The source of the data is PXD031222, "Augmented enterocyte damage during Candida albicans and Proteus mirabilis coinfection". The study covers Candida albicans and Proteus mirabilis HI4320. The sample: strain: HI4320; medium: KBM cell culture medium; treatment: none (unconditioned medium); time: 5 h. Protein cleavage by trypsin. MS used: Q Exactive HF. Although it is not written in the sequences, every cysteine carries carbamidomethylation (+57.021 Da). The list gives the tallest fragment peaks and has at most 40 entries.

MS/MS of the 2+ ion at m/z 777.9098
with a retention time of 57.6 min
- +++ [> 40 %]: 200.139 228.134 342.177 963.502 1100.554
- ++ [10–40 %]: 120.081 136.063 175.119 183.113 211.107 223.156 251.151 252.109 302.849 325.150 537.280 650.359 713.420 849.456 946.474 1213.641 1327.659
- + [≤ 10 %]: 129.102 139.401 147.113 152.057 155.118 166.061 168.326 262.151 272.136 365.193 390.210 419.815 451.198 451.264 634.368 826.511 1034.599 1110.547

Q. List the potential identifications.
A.
#1 NLNIHNAQIFTNR (confident)

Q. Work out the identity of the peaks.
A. {"175.119": "y1 +R", "390.210": "y3 +TN", "537.280": "y4 +F", "650.359": "y5 +I", "849.456": "y7 +AQ", "963.502": "y8 +N", "1100.554": "y9 +H", "1213.641": "y10 +I", "228.134": "b2 +NL", "342.177": "b3 +N", "272.136": "y2-NH3", "946.474": "y8-NH3", "211.107": "b2-NH3", "325.150": "b3-NH3", "200.139": "a2", "223.156": "int. IH-CO", "251.151": "int. IH", "252.109": "int. HN", "365.193": "int. NIH", "120.081": "imm(F)"}

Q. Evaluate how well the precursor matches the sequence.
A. The expected m/z is 777.9104, making the error -0.8 ppm.